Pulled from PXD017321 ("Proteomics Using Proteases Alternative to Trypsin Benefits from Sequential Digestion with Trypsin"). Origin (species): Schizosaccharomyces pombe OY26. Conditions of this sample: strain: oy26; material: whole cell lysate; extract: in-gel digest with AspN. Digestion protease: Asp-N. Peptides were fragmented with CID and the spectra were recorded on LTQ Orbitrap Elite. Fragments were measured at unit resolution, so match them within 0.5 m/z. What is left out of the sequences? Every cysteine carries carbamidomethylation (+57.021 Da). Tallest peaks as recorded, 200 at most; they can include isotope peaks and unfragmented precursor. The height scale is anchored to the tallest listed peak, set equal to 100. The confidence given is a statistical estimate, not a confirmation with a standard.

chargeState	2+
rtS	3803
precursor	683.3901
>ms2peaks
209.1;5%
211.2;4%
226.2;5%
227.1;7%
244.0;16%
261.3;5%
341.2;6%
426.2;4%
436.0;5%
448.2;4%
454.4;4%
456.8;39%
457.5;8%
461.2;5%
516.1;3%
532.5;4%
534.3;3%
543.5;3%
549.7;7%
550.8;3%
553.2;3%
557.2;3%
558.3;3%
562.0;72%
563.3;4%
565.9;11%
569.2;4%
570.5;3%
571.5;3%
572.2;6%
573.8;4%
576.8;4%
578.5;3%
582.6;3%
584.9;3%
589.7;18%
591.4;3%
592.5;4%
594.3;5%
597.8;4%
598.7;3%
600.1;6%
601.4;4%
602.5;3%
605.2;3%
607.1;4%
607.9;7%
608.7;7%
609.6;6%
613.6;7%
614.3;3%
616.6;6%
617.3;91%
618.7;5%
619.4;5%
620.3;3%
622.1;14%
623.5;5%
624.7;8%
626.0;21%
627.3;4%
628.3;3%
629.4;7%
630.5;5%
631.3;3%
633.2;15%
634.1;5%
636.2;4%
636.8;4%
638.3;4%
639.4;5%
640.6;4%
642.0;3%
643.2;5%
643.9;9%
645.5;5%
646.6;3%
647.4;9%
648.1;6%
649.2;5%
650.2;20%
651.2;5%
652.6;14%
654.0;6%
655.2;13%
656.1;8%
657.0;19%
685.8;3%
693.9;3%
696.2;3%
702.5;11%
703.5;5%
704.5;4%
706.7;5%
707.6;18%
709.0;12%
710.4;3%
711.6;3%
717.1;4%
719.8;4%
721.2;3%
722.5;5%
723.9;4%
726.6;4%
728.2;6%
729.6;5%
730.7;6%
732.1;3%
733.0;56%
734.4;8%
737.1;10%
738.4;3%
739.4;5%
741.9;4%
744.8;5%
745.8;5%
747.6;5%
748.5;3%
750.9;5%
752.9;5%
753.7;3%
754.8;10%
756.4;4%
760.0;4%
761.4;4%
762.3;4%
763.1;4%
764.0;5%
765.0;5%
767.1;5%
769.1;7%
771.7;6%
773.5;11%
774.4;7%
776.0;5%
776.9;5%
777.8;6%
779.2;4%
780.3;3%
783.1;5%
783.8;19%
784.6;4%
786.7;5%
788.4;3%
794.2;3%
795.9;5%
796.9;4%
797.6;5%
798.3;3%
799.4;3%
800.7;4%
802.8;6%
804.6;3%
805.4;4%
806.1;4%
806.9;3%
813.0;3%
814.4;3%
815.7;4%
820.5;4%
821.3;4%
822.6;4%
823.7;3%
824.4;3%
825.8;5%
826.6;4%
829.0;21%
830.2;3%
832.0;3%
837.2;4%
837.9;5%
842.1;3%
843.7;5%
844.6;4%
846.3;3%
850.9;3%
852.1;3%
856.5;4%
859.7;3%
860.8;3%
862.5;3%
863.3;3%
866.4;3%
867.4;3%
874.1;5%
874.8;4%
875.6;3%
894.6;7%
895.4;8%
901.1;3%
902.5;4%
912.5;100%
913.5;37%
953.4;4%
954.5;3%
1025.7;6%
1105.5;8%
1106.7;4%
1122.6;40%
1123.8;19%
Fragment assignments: b2-NH3 at 227.1; b2 at 244.0; b3 at 341.2; y8^2+ at 456.8; y4 at 461.2; y10^2+ at 562.0; y11^2+ at 626.0; b6-NH3 at 647.4; y6 at 702.5; y6 M+1 at 703.5; y8 at 912.5; y8 M+1 at 913.5; b10 at 1105.5; b10 M+1 at 1106.7; y10 at 1122.6; y10 M+1 at 1123.8
First choice: DQPLPIIKAENK [very strong]
Monoisotopic mass: 1364.7664 Da
Mass error: -0.5 ppm
Explained intensity: 27%
Bond coverage: 7 of 11
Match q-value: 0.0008
Taxon: Schizosaccharomyces pombe
Neutral mass: 1364.766 Da
Peptide ends: one end was not made by the enzyme